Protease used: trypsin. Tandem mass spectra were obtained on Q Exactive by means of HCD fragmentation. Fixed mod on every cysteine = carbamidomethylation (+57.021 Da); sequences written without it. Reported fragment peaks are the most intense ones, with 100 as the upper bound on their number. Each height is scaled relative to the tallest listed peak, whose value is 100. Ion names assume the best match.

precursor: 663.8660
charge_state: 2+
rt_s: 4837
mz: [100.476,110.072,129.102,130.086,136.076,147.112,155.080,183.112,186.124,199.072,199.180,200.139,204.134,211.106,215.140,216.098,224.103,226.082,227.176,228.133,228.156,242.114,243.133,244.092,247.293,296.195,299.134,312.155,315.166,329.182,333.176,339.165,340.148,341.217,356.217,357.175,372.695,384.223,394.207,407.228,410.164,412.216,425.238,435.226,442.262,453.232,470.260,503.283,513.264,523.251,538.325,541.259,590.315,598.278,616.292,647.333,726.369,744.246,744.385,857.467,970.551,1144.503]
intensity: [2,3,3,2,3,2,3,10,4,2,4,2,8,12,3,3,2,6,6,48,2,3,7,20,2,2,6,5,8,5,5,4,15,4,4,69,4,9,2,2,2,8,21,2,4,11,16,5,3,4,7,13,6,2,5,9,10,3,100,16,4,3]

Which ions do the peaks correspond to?
129.102  y1-H2O
130.086  y1-NH3
147.112  y1
155.080  internal-PG
186.124  y2-H2O
199.180  internal-LL-CO
200.139  a2
204.134  y2
211.106  b2-NH3
215.140  internal-EL-CO
216.098  internal-NE-CO
224.103  internal-PGS-H2O
226.082  internal-NE-H2O
227.176  internal-LL
228.133  b2
242.114  internal-PGS
243.133  internal-EL
244.092  internal-NE
299.134  internal-PGSG
315.166  y3-H2O
329.182  a3
333.176  y3
339.165  b3-H2O
340.148  b3-NH3
356.217  internal-ELL
357.175  b3
372.695  y8(2+)
412.216  internal-PGSGL
442.262  a4
453.232  b4-NH3
470.260  b4
503.283  y5
541.259  internal-PGSGLE
590.315  y6
647.333  y7
726.369  y8-H2O
744.385  y8
857.467  y9
970.551  y10

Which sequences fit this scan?
LNELLPGSGLEGK
Posterior probability: 0.99